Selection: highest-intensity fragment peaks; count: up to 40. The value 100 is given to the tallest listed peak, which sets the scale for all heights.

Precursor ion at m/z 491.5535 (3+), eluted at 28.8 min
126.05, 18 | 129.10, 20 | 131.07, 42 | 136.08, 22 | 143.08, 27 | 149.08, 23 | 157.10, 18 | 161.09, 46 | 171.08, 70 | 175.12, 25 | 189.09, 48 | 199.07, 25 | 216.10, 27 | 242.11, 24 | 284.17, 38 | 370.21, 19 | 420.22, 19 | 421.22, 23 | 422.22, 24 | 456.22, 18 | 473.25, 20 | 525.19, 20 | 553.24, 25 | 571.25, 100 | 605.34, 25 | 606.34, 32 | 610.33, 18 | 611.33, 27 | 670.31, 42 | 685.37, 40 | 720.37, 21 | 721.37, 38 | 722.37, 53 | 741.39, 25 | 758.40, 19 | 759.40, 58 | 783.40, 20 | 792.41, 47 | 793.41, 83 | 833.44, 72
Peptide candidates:
1. ESENTELVN(+0.98)GDHK (confidence 90%)
Modifications: deamidation on N9
Formula: C59H93N17O27
Monoisotopic mass: 1471.6427 Da
Error: -2.7 ppm
Cleavages seen: 5 of 12
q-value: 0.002
Assigned peaks: 284.17 y2, 456.22 y4, 571.25 y5, 670.31 y6, 783.40 y7, 129.10 y1-18, 553.24 y5-18, 199.07 b2-18, 189.09 a2

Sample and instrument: Species sampled: Marchantia polymorpha. Digestion protease: trypsin. Acquired on Orbitrap Exploris 480 with HCD.